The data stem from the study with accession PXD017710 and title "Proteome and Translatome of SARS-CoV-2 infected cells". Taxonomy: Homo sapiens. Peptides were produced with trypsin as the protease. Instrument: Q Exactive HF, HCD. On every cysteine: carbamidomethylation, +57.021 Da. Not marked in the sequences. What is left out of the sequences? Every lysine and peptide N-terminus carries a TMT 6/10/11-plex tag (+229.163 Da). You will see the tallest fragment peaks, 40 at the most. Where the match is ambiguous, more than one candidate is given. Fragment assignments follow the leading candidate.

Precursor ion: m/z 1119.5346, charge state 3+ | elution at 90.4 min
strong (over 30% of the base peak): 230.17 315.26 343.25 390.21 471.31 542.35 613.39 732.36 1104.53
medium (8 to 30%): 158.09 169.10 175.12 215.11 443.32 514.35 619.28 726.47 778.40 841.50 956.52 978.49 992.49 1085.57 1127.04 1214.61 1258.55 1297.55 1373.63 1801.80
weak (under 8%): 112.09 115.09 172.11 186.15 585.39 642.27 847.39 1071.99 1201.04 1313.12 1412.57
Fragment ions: 175.12 = y1; 390.21 = y4; 619.28 = y7; 732.36 = y8; 847.39 = y9; 1104.53 = y12; 1373.63 = y15; 1801.80 = y19; 1071.99 = y23^2; 1201.04 = y25^2; 1258.55 = y26^2; 343.25 = b1; 471.31 = b2; 542.35 = b3; 613.39 = b4; 726.47 = b5; 841.50 = b6; 956.52 = b7; 1085.57 = b8; 1214.61 = b9; 778.40 = b13^2; 992.49 = b17^2; 1127.04 = b20^2; 1313.12 = b24^2; 158.09 = y1-NH3; 215.11 = y2-NH3; 315.26 = a1; 443.32 = a2; 514.35 = a3; 585.39 = a4; 169.10 = int. PA; 112.09 = imm. R-NH3; 230.17 = intact tag
Best match: LQAALDDEEAGGRPAMEPGN[+0.9840]GSLDLGGDSAGR
Conf.: high
Calculated mass: 3355.5789 Da
Explained intensity: 94%
Cleavages seen: 17 of 31
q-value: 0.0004
Source protein: Heterogeneous nuclear ribonucleoprotein U (HNRNPU, Q00839)
Taxon: Homo sapiens
Precursor neutral mass: 3355.582 Da
Stretches of unproven order: A10-R13, P14-E17, P18-N20, G21-L23, G26-D28, S29-G31